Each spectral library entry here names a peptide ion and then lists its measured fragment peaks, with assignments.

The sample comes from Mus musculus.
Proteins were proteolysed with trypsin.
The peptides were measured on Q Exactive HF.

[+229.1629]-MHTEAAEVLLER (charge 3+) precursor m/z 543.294
120.08/21
135.19/6
136.08/6
155.08/8
159.09/6
169.13/8
175.12/45 "y1"
176.16/6
187.11/12
188.16/9
201.09/21 "int(EA)"
201.12/9
213.16/6 "int(VL)"
230.17/100 "intact tag"
235.64/53
241.15/11
248.18/40
249.10/6
249.64/29 "b2(2+)"
269.12/10
272.12/9 "int(EAA)"
277.16/22
291.16/36 "b3-H2O(2+)"
298.17/6
300.16/27 "b3(2+)"
304.04/28
304.16/9 "y2"
333.22/30 "a1"
341.68/21
342.67/7
350.69/8
350.76/8
355.68/32 "b4-H2O(2+)"
359.21/7
361.21/65 "b1"
364.68/23 "b4(2+)"
376.28/30
384.07/6
391.20/23 "b5-H2O(2+)"
394.28/33
400.20/20 "b5(2+)"
417.25/8 "y3"
426.73/9
435.72/7 "b6(2+)"
436.82/21
458.28/8
470.27/21 "a2"
498.27/52 "b2"
505.34/6
506.80/9
530.33/37 "y4"
571.29/9
629.40/23 "y5"
710.57/9
758.44/19 "y6"
829.48/10 "y7"
Match probability: 99%

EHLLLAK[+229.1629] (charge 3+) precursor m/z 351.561
120.08/3
156.08/2
158.09/2
166.06/5
171.13/2
173.15/2
175.12/7
176.08/4
176.16/2
178.13/2
185.17/2
186.15/2
187.14/1
188.16/3
197.13/5
202.11/2
204.08/2
211.99/3
212.00/5
215.14/2
216.15/2
221.10/20
223.16/2 "int(HL-CO)"
229.17/2
230.17/29 "intact tag"
239.11/2 "a2"
244.15/2
248.18/5
249.10/64 "b2-H2O"
250.08/5
251.15/5 "int(HL)"
261.13/2
267.11/78 "b2"
271.18/2
279.15/7
288.20/2
316.18/1
331.25/3
333.14/5
334.19/4
335.17/3
344.17/1
346.22/4
359.25/2 "y1-NH3"
362.18/31 "b3-H2O"
364.23/2 "int(HLL)"
375.27/5
376.28/88 "y1"
380.19/100 "b3"
386.26/2
392.23/8
446.31/3
447.31/66 "y2"
448.26/2
458.31/2
459.31/4
465.28/3 "a4"
475.27/3 "b4-H2O"
489.36/3
493.28/8 "b4"
560.40/3 "y3"
Match probability: 98%

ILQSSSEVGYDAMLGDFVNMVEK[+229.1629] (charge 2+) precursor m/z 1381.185
120.08/18 "Imm-F"
136.08/20 "Imm-Y"
139.05/5
147.08/7
157.06/9
170.09/9
171.08/12
173.15/5
175.07/8
176.16/5
181.06/12
183.11/6
188.10/7
188.16/7
193.10/9
198.09/28
199.07/41
199.18/42 "a2"
201.12/8
202.08/8
216.10/28
217.08/16
221.09/7
225.12/7
226.08/11
227.18/27 "b2"
229.12/9
230.17/96 "intact tag"
242.15/37
244.09/13
246.09/8
248.18/6
252.13/6
267.11/11
268.09/11
270.14/17
279.10/6
285.12/14 "int(QSS-H2O)"
286.10/18 "int(SSE-H2O)"
286.14/10 "int(EVG)"
294.14/6
298.14/9 "int(SEV-H2O)"
303.13/6 "int(QSS)"
304.11/9 "int(SSE)"
311.17/11 "int(LQS-H2O)"
312.16/18
316.15/15 "int(SEV)"
318.11/11 "int(DAM)"
320.12/10 "int(GDF)"
327.13/6
329.18/16 "int(LQS)"
336.12/18 "int(GYD)"
337.11/17
339.17/6
345.14/7
345.16/9 "int(VNM)"
350.13/9 "int(YDA)"
354.14/10
355.12/21
355.16/6
355.23/25 "b3"
357.18/11
361.19/9 "int(FVN)"
372.15/9
373.14/27
376.28/100 "y1"
380.19/6
381.18/6
385.17/5
391.15/14 "int(SSSE)"
397.24/5
398.20/7
399.19/6
403.18/5 "int(SSEV)"
407.16/10 "int(GYDA)"
417.18/8 "int(MLGD)"
435.19/9 "int(VGYD)"
442.27/7 "b4"
445.17/5
454.19/7
461.20/5
466.16/6
468.21/7
472.20/7
483.18/9
484.17/10
487.31/11 "y2-H2O"
488.22/6
490.21/7
501.19/11
502.18/10
505.32/82 "y2"
519.20/7
604.39/47 "y3"
735.43/32 "y4"
832.44/7 "y5-NH3"
849.47/49 "y5"
948.54/15 "y6"
1095.61/21 "y7"
1267.65/20 "y9"
Match probability: 99%

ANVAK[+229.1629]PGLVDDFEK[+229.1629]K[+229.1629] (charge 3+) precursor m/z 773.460
136.08/2
141.07/2
155.08/3
155.13/3
158.09/2 "a2"
169.06/3 "b2-NH3"
169.13/3
173.15/9
175.12/2
186.09/24 "b2"
186.15/10
230.17/100 "intact tag"
240.13/2
248.18/12
257.16/2 "a3"
268.17/2 "int(PGL)"
285.16/11 "b3"
301.24/2
313.24/7
329.24/2
330.27/2
376.28/20 "y1"
386.26/7
429.30/7
431.79/2 "y3(2+)"
447.31/2
457.30/3
493.30/2
505.32/8 "y4(2+)"
562.84/11 "y5(2+)"
575.37/3
642.41/2 "int(NVAK[+229.1629])"
646.41/2
669.89/2 "y7(2+)"
685.46/3 "a5"
713.45/19 "b5"
733.53/2 "y2"
803.47/10 "y10(2+)"
855.53/8
970.55/7
1009.64/3 "y4"
1082.62/3
1124.67/3 "y5"
1450.81/2
1451.81/8
1605.93/3 "y10"
Match probability: 98%

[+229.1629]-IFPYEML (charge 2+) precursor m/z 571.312
120.08/9 "Imm-F"
132.10/8 "y1"
136.08/8 "Imm-Y"
167.08/5
173.15/1
175.16/1
176.16/3
184.13/2
185.09/3
186.11/1
188.16/5
214.11/1
215.14/5
228.16/4
229.17/3
229.19/1
230.17/68 "intact tag"
233.10/3
233.13/6 "int(PY-CO)"
245.13/3 "int(FP)"
261.12/4 "int(PY)"
263.14/7 "y2"
293.11/2 "int(YE)"
315.26/35 "a1"
333.22/3
342.25/2
342.27/4
343.25/72 "b1"
361.21/11
376.28/5
377.24/4
390.17/3 "int(PYE)"
390.18/1
408.19/1 "int(FPY)"
434.82/1
446.33/1
458.26/4
458.28/3
462.33/11 "a2"
463.31/4
489.32/3
490.32/100 "b2"
509.24/1
527.38/1
537.23/3 "y4-H2O"
561.36/3
564.36/5
587.38/9 "b3"
630.38/1
648.39/5
709.92/1
709.95/1
722.44/22 "a4"
750.44/17 "b4"
851.49/11 "a5"
879.48/9 "b5"
Match probability: 98%